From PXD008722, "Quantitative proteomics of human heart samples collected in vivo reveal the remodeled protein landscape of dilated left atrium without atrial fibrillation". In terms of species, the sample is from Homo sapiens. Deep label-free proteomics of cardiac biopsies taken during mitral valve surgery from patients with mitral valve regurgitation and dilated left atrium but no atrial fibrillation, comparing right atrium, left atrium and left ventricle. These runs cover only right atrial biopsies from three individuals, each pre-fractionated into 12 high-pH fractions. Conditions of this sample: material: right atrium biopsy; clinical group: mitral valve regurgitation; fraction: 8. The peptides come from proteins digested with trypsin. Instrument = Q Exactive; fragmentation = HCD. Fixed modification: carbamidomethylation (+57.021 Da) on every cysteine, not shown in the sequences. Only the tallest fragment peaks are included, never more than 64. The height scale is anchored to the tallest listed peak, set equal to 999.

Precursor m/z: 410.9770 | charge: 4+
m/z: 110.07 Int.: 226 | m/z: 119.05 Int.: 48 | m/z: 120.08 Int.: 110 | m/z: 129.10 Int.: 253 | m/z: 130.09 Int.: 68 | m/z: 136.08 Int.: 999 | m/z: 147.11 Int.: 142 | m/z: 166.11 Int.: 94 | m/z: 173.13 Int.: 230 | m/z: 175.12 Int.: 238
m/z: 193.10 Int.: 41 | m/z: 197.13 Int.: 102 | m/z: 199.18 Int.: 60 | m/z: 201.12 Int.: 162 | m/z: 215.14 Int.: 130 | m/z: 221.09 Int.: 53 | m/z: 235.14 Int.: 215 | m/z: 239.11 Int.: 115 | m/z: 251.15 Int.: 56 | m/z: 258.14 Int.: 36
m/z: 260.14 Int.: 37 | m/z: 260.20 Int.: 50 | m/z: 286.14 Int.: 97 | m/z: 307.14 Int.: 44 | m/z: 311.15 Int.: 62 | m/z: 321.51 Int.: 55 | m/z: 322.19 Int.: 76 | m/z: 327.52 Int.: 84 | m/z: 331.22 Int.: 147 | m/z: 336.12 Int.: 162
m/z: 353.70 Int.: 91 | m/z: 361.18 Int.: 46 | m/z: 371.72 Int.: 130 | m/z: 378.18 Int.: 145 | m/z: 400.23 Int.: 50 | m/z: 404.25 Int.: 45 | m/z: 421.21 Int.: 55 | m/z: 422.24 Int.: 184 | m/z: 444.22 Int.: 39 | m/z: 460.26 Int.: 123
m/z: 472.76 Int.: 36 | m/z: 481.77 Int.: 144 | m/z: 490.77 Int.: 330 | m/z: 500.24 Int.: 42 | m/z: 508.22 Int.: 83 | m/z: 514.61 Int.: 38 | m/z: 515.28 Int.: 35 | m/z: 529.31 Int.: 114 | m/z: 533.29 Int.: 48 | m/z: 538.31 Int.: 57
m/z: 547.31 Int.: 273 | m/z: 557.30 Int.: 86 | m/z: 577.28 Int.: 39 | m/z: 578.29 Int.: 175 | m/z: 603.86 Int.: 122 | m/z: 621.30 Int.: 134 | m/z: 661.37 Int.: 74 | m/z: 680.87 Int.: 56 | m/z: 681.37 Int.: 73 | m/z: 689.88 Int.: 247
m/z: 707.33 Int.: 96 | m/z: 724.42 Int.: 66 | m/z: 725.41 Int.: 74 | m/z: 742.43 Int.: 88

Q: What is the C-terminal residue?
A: Arginine (R)

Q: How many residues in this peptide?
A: It has 14 residues.

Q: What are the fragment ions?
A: y1 = 175.12, y2 = 331.22, y2^2 = 166.11, y6 = 742.43, y6^2 = 371.72, y7^2 = 422.24, y8^2 = 490.77, y8^3 = 327.52, y9^2 = 547.31, y10^2 = 603.86, y12^2 = 689.88, y12^3 = 460.26, y13^3 = 514.61, y6-18 = 724.42, y6-17 = 725.41, y8-18^2 = 481.77, y9-18^2 = 538.31, y12-18^2 = 680.87, y12-17^2 = 681.37, a2 = 235.14, internal YG-28 = 193.10, internal YG = 221.09, internal HT = 239.11, internal IH = 251.15, internal GDI = 286.14, internal YGD = 336.12, internal KDR = 400.23, Imm-H = 110.07, Imm-Y = 136.08

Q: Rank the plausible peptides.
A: VYGDIIHTPAKDRR, 0.99

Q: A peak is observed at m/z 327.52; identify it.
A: Identity of m/z 327.52: y8^3 - the last 8 residues (HTPAKDRR), charge 3+.

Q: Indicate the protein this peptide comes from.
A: Succinate-semialdehyde dehydrogenase, mitochondrial (ALDH5A1, P51649), residues 174 to 187.